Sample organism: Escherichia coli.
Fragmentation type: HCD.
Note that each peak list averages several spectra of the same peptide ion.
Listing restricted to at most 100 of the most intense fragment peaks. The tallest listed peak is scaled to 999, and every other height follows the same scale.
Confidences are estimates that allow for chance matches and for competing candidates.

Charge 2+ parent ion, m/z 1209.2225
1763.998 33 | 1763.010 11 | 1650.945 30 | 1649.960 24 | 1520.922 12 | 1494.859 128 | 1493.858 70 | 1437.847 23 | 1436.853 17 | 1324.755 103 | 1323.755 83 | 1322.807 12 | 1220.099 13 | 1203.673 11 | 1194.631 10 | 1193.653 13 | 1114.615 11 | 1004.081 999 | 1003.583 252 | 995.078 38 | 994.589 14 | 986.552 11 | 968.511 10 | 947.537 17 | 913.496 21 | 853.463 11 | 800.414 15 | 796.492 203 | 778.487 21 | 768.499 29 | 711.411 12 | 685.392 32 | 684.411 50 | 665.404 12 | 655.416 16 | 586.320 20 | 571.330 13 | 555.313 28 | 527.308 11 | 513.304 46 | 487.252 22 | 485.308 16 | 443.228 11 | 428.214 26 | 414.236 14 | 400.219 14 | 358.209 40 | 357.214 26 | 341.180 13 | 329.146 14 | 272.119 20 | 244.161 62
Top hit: GLIKLKDGVGLLPTVLDVVENPK
Estimated confidence: 0.99
Mods: none
Chemical formula: C111H193N27O32
Calculated mass: 2416.4305 Da
Explained intensity: 34%
Cleavages seen: 11 of 22
Protein: D-methionine-binding lipoprotein MetQ (metQ, P28635)
Taxon: Escherichia coli
Stretches of unproven order: G1-K4, L5-D7, G8-V9, L12-V15, N21-K23
Ions assigned: 358.209 (y3) | 487.252 (y4) | 586.320 (y5) | 685.392 (y6) | 800.414 (y7) | 913.496 (y8) | 1323.755 (y12) | 1436.853 (y13) | 1493.858 (y14) | 1649.960 (y16) | 1003.583 (y19++) | 768.499 (b7) | 341.180 (y3-NH3) | 1193.653 (y11-NH3) | 995.078 (y19-NH3++) | 329.146 (int(DGVG)) | 357.214 (int(LKD)) | 400.219 (int(KDGV)) | 414.236 (int(LKDG)) | 485.308 (int(KLKD)) | 1324.755 (y12 iso1) | 1437.847 (y13 iso1) | 1650.945 (y16 iso1)